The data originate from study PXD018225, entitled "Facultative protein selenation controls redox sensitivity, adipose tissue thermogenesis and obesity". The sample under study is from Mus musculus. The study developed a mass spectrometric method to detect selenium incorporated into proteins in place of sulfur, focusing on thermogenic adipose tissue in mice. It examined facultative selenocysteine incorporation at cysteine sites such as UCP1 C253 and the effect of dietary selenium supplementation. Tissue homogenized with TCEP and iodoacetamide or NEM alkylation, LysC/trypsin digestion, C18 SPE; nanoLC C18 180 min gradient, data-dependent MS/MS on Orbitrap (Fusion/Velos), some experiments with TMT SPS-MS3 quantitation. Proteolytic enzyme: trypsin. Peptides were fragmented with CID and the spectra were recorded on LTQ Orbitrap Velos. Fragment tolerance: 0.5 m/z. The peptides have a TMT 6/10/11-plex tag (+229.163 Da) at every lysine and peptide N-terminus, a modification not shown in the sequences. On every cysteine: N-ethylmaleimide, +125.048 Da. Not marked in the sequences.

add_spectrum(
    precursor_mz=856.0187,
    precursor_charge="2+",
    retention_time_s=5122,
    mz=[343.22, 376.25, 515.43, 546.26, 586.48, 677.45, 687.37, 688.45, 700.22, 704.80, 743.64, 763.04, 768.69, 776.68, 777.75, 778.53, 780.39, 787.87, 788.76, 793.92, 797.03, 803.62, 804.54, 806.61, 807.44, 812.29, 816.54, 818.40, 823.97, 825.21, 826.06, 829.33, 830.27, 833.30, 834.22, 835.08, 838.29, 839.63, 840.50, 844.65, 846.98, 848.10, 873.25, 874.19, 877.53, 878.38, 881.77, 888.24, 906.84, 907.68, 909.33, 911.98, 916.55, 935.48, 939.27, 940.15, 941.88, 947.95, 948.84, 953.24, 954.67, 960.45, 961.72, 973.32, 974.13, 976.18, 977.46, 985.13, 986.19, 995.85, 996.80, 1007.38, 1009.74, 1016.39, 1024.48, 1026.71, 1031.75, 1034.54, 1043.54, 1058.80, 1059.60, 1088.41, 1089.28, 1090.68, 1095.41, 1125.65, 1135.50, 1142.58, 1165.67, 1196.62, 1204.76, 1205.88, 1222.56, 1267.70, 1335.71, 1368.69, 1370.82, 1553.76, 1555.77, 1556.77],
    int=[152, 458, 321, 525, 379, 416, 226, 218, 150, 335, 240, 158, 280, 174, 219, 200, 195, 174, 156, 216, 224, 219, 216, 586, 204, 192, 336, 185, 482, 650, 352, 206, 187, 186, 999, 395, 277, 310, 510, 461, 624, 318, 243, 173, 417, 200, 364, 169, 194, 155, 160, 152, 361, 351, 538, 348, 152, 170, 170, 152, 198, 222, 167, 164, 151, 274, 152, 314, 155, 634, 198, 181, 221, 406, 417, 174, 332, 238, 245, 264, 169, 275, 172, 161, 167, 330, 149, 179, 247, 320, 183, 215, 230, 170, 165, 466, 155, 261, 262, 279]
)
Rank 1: LTAATFTVMGLK
Chance of being right: 99%
Modifications: only the fixed ones
Formula: C73[13C]8H137N15[15N]2O20S
Precursor mass error: +4.3 ppm
Matched intensity: 25%
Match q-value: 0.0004
Labelled peaks:
376.25 y1
546.26 y3
677.45 y4
776.68 y5
877.53 y6
1024.48 y7
1125.65 y8
1196.62 y9
1267.70 y10
1368.69 y11
343.22 b1
515.43 b3
586.48 b4
687.37 b5
935.48 b7
1034.54 b8
1165.67 b9
1222.56 b10
1335.71 b11
846.98 parent-18^2
878.38 y6 13C